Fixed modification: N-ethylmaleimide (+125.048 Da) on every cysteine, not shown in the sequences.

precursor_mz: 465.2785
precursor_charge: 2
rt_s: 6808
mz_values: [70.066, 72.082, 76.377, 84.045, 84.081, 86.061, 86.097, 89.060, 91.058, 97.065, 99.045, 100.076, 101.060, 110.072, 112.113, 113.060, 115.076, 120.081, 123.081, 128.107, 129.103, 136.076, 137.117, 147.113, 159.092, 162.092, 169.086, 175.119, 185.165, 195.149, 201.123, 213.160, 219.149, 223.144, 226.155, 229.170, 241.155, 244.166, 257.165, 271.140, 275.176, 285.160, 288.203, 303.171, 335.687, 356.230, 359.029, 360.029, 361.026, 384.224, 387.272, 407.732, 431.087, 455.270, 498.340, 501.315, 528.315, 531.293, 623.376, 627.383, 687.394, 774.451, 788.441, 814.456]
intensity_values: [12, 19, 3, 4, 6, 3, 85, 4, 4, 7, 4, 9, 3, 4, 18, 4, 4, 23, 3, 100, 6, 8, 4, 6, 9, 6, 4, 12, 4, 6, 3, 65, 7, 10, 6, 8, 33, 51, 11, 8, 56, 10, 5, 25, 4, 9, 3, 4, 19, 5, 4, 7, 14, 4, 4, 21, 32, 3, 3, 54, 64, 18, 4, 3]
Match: [+42.0106]-LFVGNIPK (moderate)
Peak labels:
128.11 a1
86.10 imm(L/I)
275.18 a2
627.38 y6
244.17 y2
528.32 y5
303.17 b2
120.08 imm(F)
72.08 imm(V)
774.45 y7
70.07 imm(P)
285.16 b2-H2O
271.14 int. VGN
129.10 y1-H2O
226.16 y2-H2O
147.11 y1
84.08 imm(K-NH3)
384.22 b3-H2O

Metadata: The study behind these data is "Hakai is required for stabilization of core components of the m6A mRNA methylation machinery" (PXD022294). Sample origin: Drosophila melanogaster. The sample: strain: S2R+; material: cells; silac mix: Hakai knockdown (heavy) vs lacZ control knockdown (light), forward. Digested with trypsin. Instrument: Q Exactive Plus, HCD.